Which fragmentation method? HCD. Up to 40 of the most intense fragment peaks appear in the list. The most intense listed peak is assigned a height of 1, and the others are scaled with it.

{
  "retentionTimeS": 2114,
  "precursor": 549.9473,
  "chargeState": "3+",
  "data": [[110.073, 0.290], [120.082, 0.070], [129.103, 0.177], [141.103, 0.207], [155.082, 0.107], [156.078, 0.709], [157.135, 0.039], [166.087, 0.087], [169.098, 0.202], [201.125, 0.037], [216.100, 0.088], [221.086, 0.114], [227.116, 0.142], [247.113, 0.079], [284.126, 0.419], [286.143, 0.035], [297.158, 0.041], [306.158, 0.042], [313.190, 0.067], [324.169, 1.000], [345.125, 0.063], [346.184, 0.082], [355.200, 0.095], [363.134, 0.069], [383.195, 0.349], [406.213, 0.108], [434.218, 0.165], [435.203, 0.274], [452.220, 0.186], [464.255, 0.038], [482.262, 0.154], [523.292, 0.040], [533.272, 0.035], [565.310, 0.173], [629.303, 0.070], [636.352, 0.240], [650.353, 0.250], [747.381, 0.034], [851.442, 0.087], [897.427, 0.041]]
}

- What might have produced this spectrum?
  PAPGEVVM(ox)SQAIQPAH - 99%

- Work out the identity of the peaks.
  y3 324.169, y1 156.078, int. PGE 284.126, int. PGEV 383.195, Imm-H 110.073, y4-NH3 435.203, b7 650.353, y6 636.352, a2 141.103, b2 169.098, b5 452.220, y5 565.310, y4-H2O 434.218, int. PGEVV 482.262, y2 227.116, int. PG 155.082, int. SQ 216.100, y8 851.442, int. VVM(ox) 346.184, int. VM(ox) 247.113, int. PGEVVM(ox) 629.303, int. M(ox)SQ 363.134, int. QAI 313.190, int. M(ox)SQ-H2O 345.125, y3-H2O 306.158, int. QPA 297.158, int. GEV 286.143, b6-H2O 533.272, y7-NH3 747.381

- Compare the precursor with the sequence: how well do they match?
  We calculate m/z 549.9435, so the error is +6.9 ppm.